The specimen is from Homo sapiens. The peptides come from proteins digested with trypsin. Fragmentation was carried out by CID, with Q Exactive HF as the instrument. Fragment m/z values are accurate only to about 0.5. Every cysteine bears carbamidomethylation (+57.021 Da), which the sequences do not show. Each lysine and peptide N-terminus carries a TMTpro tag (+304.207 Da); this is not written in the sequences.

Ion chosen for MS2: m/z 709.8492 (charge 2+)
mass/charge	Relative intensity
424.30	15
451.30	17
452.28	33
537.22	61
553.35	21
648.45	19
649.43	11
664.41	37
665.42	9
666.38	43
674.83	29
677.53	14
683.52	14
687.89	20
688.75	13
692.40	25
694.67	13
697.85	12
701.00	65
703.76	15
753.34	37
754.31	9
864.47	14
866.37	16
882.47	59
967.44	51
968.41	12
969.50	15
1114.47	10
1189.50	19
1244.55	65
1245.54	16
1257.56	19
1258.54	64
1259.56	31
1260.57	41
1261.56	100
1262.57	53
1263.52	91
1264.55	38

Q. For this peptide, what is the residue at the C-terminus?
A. R (arginine).

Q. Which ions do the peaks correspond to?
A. 537.22: y4 | 753.34: y6 +SE | 866.37: y7 +I | 967.44: y8 +T | 452.28: b1 +F | 553.35: b2 +T | 666.38: b3 +I | 882.47: b5 +SE | 969.50: b6 +S | 1244.55: b8 +CD | 648.45: b3-H2O | 864.47: b5-H2O | 424.30: a1 | 701.00: precursor-H2O++ | 754.31: y6 isotope | 968.41: y8 isotope | 1245.54: b8 isotope

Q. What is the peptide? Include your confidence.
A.
* FTISESCDR - 99%

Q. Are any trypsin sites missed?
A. No missed cleavages.

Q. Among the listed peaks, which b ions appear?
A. b1, b2, b3, b5, b6 and b8.

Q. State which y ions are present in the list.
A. y4, y6, y7 and y8.